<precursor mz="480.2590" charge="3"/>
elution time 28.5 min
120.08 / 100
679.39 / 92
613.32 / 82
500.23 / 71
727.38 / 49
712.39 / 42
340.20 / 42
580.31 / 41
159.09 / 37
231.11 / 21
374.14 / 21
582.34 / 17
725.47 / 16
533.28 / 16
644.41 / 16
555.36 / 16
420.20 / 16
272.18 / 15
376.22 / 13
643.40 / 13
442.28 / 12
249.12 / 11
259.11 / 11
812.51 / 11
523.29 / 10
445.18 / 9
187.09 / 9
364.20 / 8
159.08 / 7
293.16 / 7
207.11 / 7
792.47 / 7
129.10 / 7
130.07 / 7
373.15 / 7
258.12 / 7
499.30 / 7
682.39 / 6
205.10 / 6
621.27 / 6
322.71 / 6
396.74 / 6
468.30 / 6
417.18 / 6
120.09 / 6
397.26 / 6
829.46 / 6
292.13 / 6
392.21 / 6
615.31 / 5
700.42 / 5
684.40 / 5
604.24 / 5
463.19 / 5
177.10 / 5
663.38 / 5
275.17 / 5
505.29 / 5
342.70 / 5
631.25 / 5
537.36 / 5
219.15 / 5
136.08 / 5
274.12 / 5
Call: MRPDIVFGFTQK
Assignment confidence: 0.99
Elemental formula: C66H103N17O17S; Calculated monoisotopic mass: 1437.7439 Da; Mass error: +7.9 ppm
Interpreted peaks: 275.17 [y2], 376.22 [y3], 523.29 [y4], 580.31 [y5], 727.38 [y6], 364.20 [y6(2+)], 500.23 [b4], 613.32 [b5], 712.39 [b6], 129.10 [y1-H2O], 684.40 [a6], 177.10 [int(FG-CO)], 205.10 [int(FG)], 231.11 [int(FT-H2O)], 249.12 [int(FT)], 120.08 [F immonium]
Probable second peptide in the scan: EFDAWIPNAHIK [z=3] - 468.30 [y4], 582.34 [y5], 679.39 [y6], 792.47 [y7]

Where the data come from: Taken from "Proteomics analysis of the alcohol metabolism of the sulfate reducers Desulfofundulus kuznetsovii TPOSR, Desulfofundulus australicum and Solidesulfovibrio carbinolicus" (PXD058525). Conditions of this sample: material: cells; genotype: wild type; treatment: electron donor: ethanol; dose: 20 mM; medium: sulfate basal medium with cobalt and vitamin B12; time: mid-exponential phase. Digested with trypsin. MS/MS on Orbitrap Exploris 480, fragmentation by HCD.